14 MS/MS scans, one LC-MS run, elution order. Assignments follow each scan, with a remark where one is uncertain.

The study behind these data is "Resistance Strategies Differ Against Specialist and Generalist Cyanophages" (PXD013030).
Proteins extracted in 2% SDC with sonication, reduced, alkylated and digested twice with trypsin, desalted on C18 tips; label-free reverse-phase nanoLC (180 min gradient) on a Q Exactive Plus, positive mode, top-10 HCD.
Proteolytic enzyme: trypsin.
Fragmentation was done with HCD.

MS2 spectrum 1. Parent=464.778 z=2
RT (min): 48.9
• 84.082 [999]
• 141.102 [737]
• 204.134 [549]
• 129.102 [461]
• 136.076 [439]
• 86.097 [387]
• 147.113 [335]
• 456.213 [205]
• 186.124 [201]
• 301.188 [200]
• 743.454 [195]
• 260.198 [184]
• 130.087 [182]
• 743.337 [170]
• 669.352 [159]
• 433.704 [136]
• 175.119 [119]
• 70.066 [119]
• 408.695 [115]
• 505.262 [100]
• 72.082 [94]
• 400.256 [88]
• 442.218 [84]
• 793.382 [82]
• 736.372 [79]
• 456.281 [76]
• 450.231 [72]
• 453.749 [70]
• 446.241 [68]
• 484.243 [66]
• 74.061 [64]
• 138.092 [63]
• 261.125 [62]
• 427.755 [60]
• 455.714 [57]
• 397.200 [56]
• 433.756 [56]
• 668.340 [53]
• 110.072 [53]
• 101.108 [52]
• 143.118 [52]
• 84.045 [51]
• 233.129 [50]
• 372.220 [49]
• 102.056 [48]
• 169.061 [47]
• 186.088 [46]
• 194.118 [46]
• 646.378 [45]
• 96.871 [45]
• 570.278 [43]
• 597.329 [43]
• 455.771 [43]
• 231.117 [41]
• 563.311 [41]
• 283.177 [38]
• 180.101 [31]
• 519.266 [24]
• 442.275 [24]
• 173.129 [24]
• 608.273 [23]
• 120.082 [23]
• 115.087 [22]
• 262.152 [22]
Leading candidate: none found

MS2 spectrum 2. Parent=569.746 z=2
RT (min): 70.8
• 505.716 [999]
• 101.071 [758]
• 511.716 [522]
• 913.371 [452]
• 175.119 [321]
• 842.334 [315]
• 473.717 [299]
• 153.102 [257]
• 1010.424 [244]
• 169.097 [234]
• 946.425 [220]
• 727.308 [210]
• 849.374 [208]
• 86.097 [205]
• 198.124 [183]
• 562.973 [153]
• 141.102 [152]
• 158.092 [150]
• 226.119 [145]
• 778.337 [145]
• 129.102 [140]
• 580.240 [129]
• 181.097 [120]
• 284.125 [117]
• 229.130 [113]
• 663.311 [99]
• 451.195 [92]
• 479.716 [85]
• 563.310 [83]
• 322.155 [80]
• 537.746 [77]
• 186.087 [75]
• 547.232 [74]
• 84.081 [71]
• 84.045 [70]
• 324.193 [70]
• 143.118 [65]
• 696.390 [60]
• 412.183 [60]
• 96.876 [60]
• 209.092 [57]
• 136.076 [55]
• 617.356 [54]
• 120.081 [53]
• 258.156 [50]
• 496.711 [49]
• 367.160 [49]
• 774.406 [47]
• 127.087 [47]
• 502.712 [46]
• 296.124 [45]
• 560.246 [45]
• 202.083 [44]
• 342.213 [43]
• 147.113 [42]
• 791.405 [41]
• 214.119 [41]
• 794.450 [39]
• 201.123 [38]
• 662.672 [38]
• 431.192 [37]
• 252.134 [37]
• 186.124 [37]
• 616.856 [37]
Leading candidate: (+57.02)-APADFEEM(+15.99)R
How sure: 80%
Also possible: -
Peaks accounted for: 84.045 -> Imm-E-H2O, 101.071 -> a1, 120.081 -> Imm-F, 141.102 -> internal-PA-CO, 158.092 -> y1-NH3, 169.097 -> internal-PA, 175.119 -> y1, 198.124 -> a2, 226.119 -> b2, 258.156 -> y2-CH4SO, 284.125 -> internal-PAD, 322.155 -> y2, 412.183 -> b4, 431.192 -> internal-PADF, 451.195 -> y3, 473.717 -> y8-CH4SO++, 496.711 -> y8-H2O++, 505.716 -> y8++, 537.746 -> precursor-CH4SO++, 580.240 -> y4, 663.311 -> y5-CH4SO, 727.308 -> y5, 778.337 -> y6-CH4SO, 842.334 -> y6, 849.374 -> y7-CH4SO, 913.371 -> y7, 946.425 -> y8-CH4SO, 1010.424 -> y8

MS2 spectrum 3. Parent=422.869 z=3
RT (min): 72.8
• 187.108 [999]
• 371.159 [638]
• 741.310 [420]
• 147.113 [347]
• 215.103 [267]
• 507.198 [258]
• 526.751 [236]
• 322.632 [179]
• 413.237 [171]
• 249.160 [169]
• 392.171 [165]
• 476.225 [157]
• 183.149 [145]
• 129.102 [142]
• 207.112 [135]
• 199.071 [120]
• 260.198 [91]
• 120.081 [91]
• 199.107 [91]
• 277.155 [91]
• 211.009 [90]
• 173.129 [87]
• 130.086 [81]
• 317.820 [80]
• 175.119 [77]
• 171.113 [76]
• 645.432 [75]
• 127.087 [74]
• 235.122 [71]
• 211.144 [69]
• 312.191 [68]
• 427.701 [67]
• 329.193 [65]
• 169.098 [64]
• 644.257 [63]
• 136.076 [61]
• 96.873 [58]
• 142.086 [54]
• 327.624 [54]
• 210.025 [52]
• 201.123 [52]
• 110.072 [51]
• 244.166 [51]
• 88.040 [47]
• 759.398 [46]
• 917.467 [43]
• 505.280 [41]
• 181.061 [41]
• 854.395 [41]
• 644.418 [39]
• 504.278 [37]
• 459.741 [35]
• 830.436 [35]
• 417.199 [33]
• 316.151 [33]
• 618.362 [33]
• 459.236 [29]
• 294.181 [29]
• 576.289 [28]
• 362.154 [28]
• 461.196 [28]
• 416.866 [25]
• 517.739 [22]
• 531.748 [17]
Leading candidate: DVTPLPHN(+0.98)GC(+57.02)R
How sure: 80%
Also possible: DVTPIPHN(+0.98)GC(+57.02)R, probability 20%
The I/L forms fit the peaks equally well.
Peaks accounted for for the first candidate: 88.040 -> a1, 110.072 -> Imm-H, 171.113 -> internal-TP-CO, 173.129 -> internal-VT-CO, 175.119 -> y1, 183.149 -> internal-PL-CO, 187.108 -> a2, 199.107 -> internal-TP, 201.123 -> internal-VT, 211.144 -> internal-PL, 215.103 -> b2, 294.181 -> internal-TPL-H2O, 312.191 -> internal-TPL, 316.151 -> b3, 317.820 -> y8+++, 322.632 -> y5++, 371.159 -> y6++, 392.171 -> y3, 416.866 -> precursor-H2O+++, 417.199 -> precursor-H2O+++ isotope, 427.701 -> y7++, 476.225 -> y8++, 507.198 -> y4, 526.751 -> y9++, 576.289 -> y10++, 644.257 -> y5, 741.310 -> y6, 854.395 -> y7

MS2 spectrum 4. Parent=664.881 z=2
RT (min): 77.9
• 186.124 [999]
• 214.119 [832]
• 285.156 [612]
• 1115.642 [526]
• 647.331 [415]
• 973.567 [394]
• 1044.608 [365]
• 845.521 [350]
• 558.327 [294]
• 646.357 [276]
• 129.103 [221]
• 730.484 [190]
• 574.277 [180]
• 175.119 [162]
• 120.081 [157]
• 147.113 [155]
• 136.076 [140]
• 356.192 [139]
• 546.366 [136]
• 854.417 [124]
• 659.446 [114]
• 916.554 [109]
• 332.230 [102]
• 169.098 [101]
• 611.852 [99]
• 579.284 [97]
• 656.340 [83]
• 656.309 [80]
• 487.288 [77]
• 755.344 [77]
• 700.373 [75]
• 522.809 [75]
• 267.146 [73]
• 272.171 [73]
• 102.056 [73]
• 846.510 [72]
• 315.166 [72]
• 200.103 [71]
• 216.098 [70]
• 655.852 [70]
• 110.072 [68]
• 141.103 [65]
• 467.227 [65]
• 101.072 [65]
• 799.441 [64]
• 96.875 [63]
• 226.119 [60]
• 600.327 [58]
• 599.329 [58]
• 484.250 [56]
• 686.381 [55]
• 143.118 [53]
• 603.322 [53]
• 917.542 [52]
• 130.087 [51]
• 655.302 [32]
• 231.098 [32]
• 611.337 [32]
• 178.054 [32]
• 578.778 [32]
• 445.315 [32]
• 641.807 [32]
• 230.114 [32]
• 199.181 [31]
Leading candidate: NVAAGANAITLK(+58.01)K
How sure: 65%
Also possible: -
Peaks accounted for: 129.103 -> y1-H2O, 130.087 -> y1-NH3, 147.113 -> y1, 186.124 -> a2, 200.103 -> internal-AAG, 214.119 -> b2, 267.146 -> b3-H2O, 285.156 -> b3, 356.192 -> b4, 467.227 -> b6-NH3, 484.250 -> b6, 487.288 -> y9++, 522.809 -> y10++, 558.327 -> y11++, 845.521 -> y7, 916.554 -> y8, 973.567 -> y9, 1044.608 -> y10, 1115.642 -> y11

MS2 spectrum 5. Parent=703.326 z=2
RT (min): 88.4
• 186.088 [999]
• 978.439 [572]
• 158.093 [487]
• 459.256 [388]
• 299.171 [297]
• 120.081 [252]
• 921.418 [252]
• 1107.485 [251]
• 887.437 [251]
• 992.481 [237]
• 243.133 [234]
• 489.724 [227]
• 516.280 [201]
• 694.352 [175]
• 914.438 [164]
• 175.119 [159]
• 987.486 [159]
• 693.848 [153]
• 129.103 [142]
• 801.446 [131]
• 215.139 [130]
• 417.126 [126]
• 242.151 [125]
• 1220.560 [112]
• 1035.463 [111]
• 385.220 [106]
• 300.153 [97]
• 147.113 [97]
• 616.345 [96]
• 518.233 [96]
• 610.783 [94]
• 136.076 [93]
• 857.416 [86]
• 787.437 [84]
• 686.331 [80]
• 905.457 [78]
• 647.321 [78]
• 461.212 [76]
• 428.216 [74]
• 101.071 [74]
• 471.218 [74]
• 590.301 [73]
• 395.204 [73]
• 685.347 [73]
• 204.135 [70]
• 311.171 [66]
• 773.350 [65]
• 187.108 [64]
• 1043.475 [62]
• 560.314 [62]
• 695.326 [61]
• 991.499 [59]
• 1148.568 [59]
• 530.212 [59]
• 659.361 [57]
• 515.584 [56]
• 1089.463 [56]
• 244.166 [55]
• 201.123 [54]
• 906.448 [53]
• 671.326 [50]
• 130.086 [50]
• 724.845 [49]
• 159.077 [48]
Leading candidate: (+57.02)-GALEGPSM(+15.99)MPGGTK
How sure: 60%
Also possible: (+57.02)-GALEGPSMM(+15.99)PGGTK, probability 5%
Same sequence; the site is what is uncertain.
Peaks accounted for for the first candidate: 129.103 -> y1-H2O, 130.086 -> y1-NH3, 147.113 -> y1, 158.093 -> a2, 159.077 -> internal-GT, 186.088 -> b2, 215.139 -> internal-LE-CO, 243.133 -> internal-LE, 299.171 -> b3, 428.216 -> b4, 459.256 -> y5, 461.212 -> y9++, 489.724 -> y10++, 590.301 -> y6, 610.783 -> y12++, 671.326 -> precursor-CH4SO++, 857.416 -> y9-CH4SO, 914.438 -> y10-CH4SO, 921.418 -> y9, 978.439 -> y10, 1089.463 -> y11-H2O, 1107.485 -> y11, 1220.560 -> y12

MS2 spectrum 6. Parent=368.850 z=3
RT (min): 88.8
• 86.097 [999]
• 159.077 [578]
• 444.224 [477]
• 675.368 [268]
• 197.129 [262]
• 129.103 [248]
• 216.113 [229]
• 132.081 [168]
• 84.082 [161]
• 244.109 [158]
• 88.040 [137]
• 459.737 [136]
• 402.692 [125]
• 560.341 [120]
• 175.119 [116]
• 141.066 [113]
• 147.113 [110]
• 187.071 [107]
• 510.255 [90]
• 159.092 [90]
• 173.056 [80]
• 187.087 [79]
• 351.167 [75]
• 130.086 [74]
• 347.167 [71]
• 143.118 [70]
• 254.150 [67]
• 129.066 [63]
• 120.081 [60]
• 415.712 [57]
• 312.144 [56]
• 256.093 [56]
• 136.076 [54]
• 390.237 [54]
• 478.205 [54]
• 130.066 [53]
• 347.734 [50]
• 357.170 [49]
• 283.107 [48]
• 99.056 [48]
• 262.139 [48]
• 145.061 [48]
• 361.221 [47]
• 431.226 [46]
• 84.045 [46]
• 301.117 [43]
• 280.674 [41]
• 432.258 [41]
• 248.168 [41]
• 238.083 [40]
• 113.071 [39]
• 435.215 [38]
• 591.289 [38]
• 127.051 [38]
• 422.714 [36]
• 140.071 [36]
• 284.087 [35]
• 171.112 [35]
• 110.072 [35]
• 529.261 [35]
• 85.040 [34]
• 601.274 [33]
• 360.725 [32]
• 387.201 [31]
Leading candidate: DAGWDGLKDK
How sure: 99%
Also possible: -
Peaks accounted for: 84.082 -> Imm-K-NH3, 86.097 -> Imm-L/I, 88.040 -> a1, 129.066 -> internal-AG, 129.103 -> y1-H2O, 130.086 -> y1-NH3, 143.118 -> internal-GL-CO, 145.061 -> internal-DG-CO, 147.113 -> y1, 159.077 -> a2, 159.092 -> Imm-W, 171.112 -> internal-GL, 173.056 -> internal-DG, 187.071 -> b2, 216.113 -> internal-GW-CO, 244.109 -> internal-GW, 262.139 -> y2, 280.674 -> y5++, 390.237 -> y3, 422.714 -> y7-NH3++, 431.226 -> y7++, 459.737 -> y8++, 560.341 -> y5, 675.368 -> y6

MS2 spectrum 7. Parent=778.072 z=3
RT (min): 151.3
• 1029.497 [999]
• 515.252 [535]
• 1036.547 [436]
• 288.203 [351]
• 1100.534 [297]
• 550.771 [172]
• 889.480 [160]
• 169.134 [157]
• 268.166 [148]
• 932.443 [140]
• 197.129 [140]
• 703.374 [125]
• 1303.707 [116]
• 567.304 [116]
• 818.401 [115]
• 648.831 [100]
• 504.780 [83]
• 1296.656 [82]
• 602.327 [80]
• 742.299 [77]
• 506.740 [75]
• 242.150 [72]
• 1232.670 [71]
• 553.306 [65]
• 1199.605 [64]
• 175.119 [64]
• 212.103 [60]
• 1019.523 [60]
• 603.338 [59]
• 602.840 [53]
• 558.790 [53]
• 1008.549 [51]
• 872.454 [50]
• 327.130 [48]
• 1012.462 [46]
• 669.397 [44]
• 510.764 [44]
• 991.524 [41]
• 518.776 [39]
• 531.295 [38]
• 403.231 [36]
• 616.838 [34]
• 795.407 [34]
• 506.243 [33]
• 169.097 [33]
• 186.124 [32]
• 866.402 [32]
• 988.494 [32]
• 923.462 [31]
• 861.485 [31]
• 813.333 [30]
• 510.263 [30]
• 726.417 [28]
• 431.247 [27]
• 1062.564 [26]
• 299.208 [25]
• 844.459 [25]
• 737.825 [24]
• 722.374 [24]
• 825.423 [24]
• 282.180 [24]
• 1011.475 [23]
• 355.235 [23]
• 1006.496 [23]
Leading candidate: IQLK(+57.02)EGYFPVAPNDTAQDIR
How sure: 60%
Also possible: IQLKE(+57.02)GYFPVAPNDTAQDIR, probability 15%
Same sequence; the site is what is uncertain.
Peaks accounted for for the first candidate: 169.097 -> internal-AP, 169.134 -> internal-PV-CO, 175.119 -> y1, 197.129 -> internal-PV, 212.103 -> internal-PN, 242.150 -> b2, 268.166 -> internal-PVA, 288.203 -> y2, 299.208 -> internal-LK(+57.02), 327.130 -> internal-PND, 355.235 -> b3, 403.231 -> y3, 506.243 -> y9-H2O++, 506.740 -> y9-NH3++, 510.263 -> b8-NH3++, 515.252 -> y9++, 518.776 -> b8++, 531.295 -> y4, 550.771 -> y10++, 558.790 -> b9-NH3++, 567.304 -> b9++, 602.327 -> y5, 616.838 -> b10++, 648.831 -> y12++, 669.397 -> b5, 703.374 -> y6, 726.417 -> b6, 818.401 -> y7, 861.485 -> a7, 872.454 -> b7-NH3, 889.480 -> b7, 932.443 -> y8, 1008.549 -> a8, 1012.462 -> y9-NH3, 1019.523 -> b8-NH3, 1029.497 -> y9, 1036.547 -> b8, 1100.534 -> y10, 1199.605 -> y11, 1232.670 -> b10, 1296.656 -> y12, 1303.707 -> b11

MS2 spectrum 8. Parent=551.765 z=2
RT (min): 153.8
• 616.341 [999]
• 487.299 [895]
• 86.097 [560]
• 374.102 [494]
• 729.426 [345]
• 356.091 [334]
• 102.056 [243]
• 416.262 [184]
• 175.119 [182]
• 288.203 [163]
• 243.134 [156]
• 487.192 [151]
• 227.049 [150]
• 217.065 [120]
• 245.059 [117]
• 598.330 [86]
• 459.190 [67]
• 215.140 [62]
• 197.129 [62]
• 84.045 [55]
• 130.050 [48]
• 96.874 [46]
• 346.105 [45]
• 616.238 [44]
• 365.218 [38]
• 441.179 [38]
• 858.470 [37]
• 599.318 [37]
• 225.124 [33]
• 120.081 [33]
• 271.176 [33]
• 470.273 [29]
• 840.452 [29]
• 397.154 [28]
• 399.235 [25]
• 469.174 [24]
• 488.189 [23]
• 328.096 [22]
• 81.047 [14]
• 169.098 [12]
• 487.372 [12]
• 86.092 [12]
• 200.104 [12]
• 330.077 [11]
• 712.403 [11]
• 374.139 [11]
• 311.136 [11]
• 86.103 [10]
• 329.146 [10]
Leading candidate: C(+39.99)TELEAQLR
How sure: 75%
Also possible: -
Peaks accounted for: 84.045 -> Imm-E-H2O, 86.097 -> Imm-L/I, 102.056 -> Imm-E, 175.119 -> y1, 200.104 -> internal-AQ, 215.140 -> internal-EL-CO, 217.065 -> a2, 225.124 -> internal-EL-H2O, 227.049 -> b2-H2O, 243.134 -> internal-EL, 245.059 -> b2, 271.176 -> y2-NH3, 288.203 -> y2, 311.136 -> internal-EAQ-H2O, 329.146 -> internal-EAQ, 346.105 -> a3, 356.091 -> b3-H2O, 365.218 -> y6++, 374.102 -> b3, 399.235 -> y3-NH3, 416.262 -> y3, 469.174 -> b4-H2O, 470.273 -> y4-NH3, 487.299 -> y4, 598.330 -> y5-H2O, 599.318 -> y5-NH3, 616.341 -> y5, 712.403 -> y6-NH3, 729.426 -> y6, 840.452 -> y7-H2O, 858.470 -> y7

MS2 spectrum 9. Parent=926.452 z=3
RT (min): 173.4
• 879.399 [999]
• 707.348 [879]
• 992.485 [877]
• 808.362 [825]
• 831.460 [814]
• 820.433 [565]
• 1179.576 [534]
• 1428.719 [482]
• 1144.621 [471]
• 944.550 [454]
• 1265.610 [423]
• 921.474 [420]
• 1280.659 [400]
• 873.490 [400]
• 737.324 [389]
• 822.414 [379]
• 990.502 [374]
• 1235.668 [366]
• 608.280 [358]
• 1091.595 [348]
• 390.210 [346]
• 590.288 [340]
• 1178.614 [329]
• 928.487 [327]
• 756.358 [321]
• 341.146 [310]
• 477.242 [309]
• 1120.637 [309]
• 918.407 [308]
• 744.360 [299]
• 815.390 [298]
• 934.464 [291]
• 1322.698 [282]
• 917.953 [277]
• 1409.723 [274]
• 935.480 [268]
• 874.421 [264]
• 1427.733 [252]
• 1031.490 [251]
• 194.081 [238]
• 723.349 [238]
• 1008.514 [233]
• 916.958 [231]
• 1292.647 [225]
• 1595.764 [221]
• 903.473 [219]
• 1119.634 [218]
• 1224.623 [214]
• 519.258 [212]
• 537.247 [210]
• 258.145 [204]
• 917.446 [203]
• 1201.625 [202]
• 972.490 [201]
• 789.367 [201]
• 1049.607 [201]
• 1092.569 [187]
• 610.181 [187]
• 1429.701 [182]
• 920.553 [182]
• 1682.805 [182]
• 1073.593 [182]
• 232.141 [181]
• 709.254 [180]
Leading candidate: NHADVAVLTSPDQYSSVLAAM(+15.99)AESAGR via the M+1 peak
How sure: 99%
Also possible: -
Peaks accounted for: 232.141 -> y2, 341.146 -> internal-PDQ, 390.210 -> y4, 519.258 -> y5, 537.247 -> b5, 590.288 -> y6, 608.280 -> b6, 707.348 -> b7, 737.324 -> y7, 744.360 -> y8-CH4SO, 756.358 -> b14++, 808.362 -> y8, 820.433 -> b8, 879.399 -> y9, 903.473 -> b9-H2O, 921.474 -> b9, 928.487 -> y10-CH4SO, 990.502 -> b10-H2O, 992.485 -> y10, 1008.514 -> b10, 1201.625 -> y13-CH4SO, 1265.610 -> y13

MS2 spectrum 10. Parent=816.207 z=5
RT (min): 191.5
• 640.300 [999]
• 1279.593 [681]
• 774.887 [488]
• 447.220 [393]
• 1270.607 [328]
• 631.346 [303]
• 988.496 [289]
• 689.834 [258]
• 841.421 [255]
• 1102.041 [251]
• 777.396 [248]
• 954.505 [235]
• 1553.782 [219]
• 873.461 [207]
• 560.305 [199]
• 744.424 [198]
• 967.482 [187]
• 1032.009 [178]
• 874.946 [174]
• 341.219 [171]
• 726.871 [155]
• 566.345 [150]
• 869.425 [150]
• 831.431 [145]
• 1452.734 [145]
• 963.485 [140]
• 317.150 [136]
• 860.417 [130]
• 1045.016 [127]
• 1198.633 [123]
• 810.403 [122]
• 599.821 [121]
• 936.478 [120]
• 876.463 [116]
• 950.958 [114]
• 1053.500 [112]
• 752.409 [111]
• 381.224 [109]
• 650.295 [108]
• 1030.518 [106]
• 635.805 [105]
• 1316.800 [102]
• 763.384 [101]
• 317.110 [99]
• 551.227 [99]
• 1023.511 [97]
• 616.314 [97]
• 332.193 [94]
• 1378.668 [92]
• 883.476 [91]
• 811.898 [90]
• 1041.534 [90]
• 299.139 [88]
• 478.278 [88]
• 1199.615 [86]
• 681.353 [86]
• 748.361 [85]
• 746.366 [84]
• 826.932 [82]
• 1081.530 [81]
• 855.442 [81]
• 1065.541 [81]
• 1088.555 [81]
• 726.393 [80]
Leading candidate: VQHITFDLSGGDPQLEYIEGQSIGIVPEGEDAN(+0.98)GKPHK via the M+1 peak
How sure: 90%
Also possible: -
Peaks accounted for: 317.110 -> internal-SGGD, 381.224 -> y3, 478.278 -> b4, 566.345 -> y5, 635.805 -> b12++, 640.300 -> y12++, 689.834 -> y13++, 726.393 -> b6, 746.366 -> y14++, 748.361 -> b14++, 752.409 -> y7, 774.887 -> y15++, 831.431 -> y16++, 841.421 -> b7, 860.417 -> b16-H2O++, 869.425 -> b16++, 874.946 -> y17++, 950.958 -> b17++, 954.505 -> b8, 967.482 -> y19++, 1023.511 -> b9-H2O, 1032.009 -> y20++, 1041.534 -> b9, 1053.500 -> y10, 1081.530 -> b10-NH3, 1088.555 -> y21++, 1270.607 -> b12, 1279.593 -> y12, 1378.668 -> y13

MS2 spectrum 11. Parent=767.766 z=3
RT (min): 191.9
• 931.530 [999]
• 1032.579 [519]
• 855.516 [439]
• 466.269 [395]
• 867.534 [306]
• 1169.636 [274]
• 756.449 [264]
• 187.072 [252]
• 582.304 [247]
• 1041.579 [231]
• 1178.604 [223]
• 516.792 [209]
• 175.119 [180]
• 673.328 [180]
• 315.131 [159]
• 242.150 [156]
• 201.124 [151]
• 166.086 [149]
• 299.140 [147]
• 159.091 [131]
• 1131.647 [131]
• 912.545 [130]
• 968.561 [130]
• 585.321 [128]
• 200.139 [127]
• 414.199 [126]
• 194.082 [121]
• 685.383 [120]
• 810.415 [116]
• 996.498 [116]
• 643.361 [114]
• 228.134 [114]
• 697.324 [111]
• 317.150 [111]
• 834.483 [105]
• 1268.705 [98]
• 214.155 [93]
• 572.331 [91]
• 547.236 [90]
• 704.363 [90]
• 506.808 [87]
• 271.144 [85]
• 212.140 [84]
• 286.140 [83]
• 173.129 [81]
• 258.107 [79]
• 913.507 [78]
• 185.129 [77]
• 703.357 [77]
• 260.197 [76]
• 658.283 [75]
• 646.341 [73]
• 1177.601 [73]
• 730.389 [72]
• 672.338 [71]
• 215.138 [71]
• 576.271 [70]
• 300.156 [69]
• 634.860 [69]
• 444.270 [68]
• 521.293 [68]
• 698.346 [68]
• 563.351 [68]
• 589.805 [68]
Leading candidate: KMALQALVGEQVTPSM(+15.99)LNLLK via the M+1 peak
How sure: 98%
Also possible: -
Peaks accounted for: 173.129 -> internal-VT-CO, 185.129 -> internal-AL, 187.072 -> internal-GE, 200.139 -> internal-QV-CO, 201.124 -> internal-VT, 214.155 -> internal-LQ-CO, 228.134 -> internal-QV, 242.150 -> internal-LQ, 258.107 -> internal-EQ, 260.197 -> y2, 286.140 -> internal-VGE, 315.131 -> internal-GEQ, 414.199 -> internal-VGEQ, 444.270 -> b4, 466.269 -> y8++, 516.792 -> y9++, 521.293 -> b10++, 585.321 -> b11++, 634.860 -> b12++, 643.361 -> b6, 672.338 -> internal-PSM(+15.99)LNL, 685.383 -> b13++, 756.449 -> b7, 834.483 -> y7, 855.516 -> b8, 867.534 -> y8-CH4SO, 912.545 -> b9, 931.530 -> y8, 1032.579 -> y9, 1041.579 -> b10, 1131.647 -> y10, 1169.636 -> b11, 1268.705 -> b12

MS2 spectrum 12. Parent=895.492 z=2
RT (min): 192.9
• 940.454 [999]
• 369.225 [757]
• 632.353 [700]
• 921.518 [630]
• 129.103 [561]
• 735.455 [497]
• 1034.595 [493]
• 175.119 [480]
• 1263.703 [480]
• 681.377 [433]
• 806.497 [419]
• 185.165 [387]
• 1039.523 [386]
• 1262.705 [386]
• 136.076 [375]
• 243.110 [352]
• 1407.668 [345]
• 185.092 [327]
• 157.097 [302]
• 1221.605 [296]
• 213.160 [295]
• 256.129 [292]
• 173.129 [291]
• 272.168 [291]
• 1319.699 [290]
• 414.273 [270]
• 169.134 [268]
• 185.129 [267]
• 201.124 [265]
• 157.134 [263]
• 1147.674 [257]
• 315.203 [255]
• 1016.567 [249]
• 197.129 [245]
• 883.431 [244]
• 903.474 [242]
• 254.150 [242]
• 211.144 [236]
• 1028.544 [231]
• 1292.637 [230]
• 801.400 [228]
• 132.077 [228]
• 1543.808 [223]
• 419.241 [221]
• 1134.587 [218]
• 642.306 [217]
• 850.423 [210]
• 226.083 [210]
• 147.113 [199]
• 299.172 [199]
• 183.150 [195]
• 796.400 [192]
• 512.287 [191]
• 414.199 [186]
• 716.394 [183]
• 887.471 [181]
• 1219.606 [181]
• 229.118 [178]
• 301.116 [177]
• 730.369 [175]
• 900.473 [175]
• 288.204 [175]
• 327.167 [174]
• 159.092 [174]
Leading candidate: LGQDLDLLDAPGVLPPR via the M+1 peak
How sure: 90%
Also possible: -
Peaks accounted for: 175.119 -> y1, 254.150 -> internal-PGV, 272.168 -> y2, 299.172 -> b3, 301.116 -> internal-GQD, 369.225 -> y3, 414.199 -> b4, 642.306 -> b6, 735.455 -> y7, 806.497 -> y8, 921.518 -> y9, 1034.595 -> y10, 1134.587 -> b11-NH3, 1147.674 -> y11, 1262.705 -> y12, 1263.703 -> y12 isotope

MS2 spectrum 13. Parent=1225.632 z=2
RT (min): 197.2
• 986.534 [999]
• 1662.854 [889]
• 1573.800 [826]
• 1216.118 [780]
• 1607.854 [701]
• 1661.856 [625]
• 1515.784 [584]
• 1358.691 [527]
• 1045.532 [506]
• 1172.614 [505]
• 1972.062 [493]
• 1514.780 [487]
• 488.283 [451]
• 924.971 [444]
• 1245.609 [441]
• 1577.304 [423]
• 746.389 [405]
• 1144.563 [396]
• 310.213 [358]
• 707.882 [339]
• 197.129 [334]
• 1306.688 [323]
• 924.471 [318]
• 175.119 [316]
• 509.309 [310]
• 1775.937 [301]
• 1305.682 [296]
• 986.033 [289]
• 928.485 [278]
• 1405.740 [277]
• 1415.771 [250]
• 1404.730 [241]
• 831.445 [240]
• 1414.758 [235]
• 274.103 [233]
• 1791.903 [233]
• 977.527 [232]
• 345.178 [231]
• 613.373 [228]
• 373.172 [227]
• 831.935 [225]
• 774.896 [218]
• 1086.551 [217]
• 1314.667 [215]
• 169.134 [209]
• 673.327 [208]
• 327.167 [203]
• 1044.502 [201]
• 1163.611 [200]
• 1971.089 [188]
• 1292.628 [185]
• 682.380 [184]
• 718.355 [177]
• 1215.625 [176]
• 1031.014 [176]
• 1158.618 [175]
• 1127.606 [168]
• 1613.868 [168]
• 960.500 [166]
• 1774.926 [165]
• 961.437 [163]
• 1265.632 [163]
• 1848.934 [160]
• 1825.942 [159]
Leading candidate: ETGEIKEQEVFIGELPLMTER via the M+2 peak
How sure: 80%
Also possible: -
Peaks accounted for: 175.119 -> y1, 746.389 -> y6, 831.445 -> y14++, 1044.502 -> b9, 1045.532 -> y9, 1158.618 -> y10, 1215.625 -> precursor-H2O++, 1216.118 -> precursor-NH3++, 1305.682 -> y11, 1306.688 -> y11 isotope, 1404.730 -> y12, 1405.740 -> y12 isotope, 1515.784 -> y13-H2O, 1661.856 -> y14, 1662.854 -> y14 isotope

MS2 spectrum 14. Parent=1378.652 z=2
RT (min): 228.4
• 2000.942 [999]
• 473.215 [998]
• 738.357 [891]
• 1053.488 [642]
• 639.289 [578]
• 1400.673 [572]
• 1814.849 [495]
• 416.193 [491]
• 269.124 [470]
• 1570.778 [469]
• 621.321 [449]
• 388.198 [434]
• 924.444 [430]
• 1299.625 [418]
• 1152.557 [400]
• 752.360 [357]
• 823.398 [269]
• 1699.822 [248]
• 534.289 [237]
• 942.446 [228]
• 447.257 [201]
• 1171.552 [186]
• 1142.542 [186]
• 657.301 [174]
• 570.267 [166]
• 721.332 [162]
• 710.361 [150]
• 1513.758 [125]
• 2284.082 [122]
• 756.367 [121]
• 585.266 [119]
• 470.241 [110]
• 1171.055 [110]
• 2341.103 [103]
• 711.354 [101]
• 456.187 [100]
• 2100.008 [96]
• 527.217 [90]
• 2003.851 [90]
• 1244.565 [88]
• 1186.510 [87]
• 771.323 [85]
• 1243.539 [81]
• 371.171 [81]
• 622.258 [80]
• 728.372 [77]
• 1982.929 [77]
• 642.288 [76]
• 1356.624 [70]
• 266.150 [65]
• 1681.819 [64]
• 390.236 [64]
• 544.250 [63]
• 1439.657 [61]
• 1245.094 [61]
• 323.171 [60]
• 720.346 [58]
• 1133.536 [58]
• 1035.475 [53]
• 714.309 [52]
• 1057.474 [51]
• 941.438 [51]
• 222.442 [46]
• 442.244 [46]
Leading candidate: (+26.02)-AGNFGPSVWDEGLTFVETAMSSGGSVK
How sure: 85%
Also possible: -
Peaks accounted for: 269.124 -> b3, 388.198 -> a4, 390.236 -> y4, 416.193 -> b4, 447.257 -> y5, 456.187 -> b5-NH3, 470.241 -> internal-PSVW, 473.215 -> b5, 534.289 -> y6, 570.267 -> b6, 585.266 -> internal-PSVWD, 621.321 -> y7, 639.289 -> b7-H2O, 657.301 -> b7, 714.309 -> internal-PSVWDE, 728.372 -> a8, 738.357 -> b8-H2O, 752.360 -> y8, 756.367 -> b8, 823.398 -> y9, 924.444 -> y10, 942.446 -> b9, 1035.475 -> y11-H2O, 1053.488 -> y11, 1057.474 -> b10, 1133.536 -> y22-H2O++, 1142.542 -> y22++, 1152.557 -> y12, 1171.055 -> y23++, 1171.552 -> y23++ isotope, 1186.510 -> b11, 1243.539 -> b12, 1299.625 -> y13, 1356.624 -> b13, 1400.673 -> y14, 1439.657 -> b14-H2O, 1513.758 -> y15, 1570.778 -> y16, 1681.819 -> y17-H2O, 1699.822 -> y17, 1814.849 -> y18, 1982.929 -> y19-H2O, 2000.942 -> y19, 2100.008 -> y20, 2284.082 -> y22, 2341.103 -> y23